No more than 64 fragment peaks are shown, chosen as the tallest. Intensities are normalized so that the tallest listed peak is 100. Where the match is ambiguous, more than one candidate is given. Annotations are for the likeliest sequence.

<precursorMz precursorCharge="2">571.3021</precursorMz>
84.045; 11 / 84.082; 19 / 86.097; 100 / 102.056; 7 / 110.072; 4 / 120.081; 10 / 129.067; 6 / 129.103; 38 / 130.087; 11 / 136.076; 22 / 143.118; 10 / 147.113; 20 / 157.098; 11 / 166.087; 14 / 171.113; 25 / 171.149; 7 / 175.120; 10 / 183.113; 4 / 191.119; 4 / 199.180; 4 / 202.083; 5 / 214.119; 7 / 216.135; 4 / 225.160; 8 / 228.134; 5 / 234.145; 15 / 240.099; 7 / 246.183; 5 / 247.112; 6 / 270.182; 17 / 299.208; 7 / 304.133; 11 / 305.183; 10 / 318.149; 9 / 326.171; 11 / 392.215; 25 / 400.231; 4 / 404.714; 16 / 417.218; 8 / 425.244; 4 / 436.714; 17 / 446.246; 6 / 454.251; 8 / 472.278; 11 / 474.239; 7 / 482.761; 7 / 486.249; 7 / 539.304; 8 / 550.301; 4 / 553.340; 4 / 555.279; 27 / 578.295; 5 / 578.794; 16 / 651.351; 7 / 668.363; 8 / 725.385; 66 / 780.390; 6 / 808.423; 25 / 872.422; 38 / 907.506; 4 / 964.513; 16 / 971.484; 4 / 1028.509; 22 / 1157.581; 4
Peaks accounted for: 147.113 y(1) +K, 234.145 y(2) +S, 305.183 y(3) +A, 392.215 y(4) +S, 555.279 y(5) +Y, 668.363 y(6) +L, 725.385 y(7) +G, 872.422 y(8) +M[Oxidation], 436.714 y(8)^2+, 971.484 y(9) +V, 486.249 y(9)^2+, 1028.509 y(10) +G, 171.113 b(2) +IG, 270.182 b(3) +V, 417.218 b(4) +M[Oxidation], 474.239 b(5) +G, 129.103 y(1)-H2O, 130.087 y(1)-NH3, 216.135 y(2)-H2O, 326.171 y(6)-NH3^2+, 808.423 y(8)-CH4SO, 404.714 y(8)-CH4SO^2+, 454.251 y(9)-CH4SO^2+, 964.513 y(10)-CH4SO, 143.118 a(2), 446.246 a(5), 539.304 precursor-CH4SO^2+, 157.098 internal-GV, 247.112 internal-VM[Oxidation], 304.133 internal-GVM[Oxidation], 318.149 internal-M[Oxidation]GL, 84.082 immonium K-NH3, 86.097 immonium L/I, 136.076 immonium Y
Possible sequences:
1. IGVM[Oxidation]GLYSASK, probability 99%
Mass error: +4.2 ppm
Intensity explained: 76%
Backbone bonds with an ion: 10 of 10
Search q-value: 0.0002
Protein: Outer membrane protein (PBR_0732, D8DT53)
Protein positions: 544-554
Neutral mass: 1140.590 Da
Order not shown by the fragments: none

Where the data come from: Sample: Segatella baroniae B14. Sample conditions: strain: B14; material: cells; medium: M2-B. Proteolytic enzyme: trypsin. These are HCD spectra acquired on Q Exactive HF.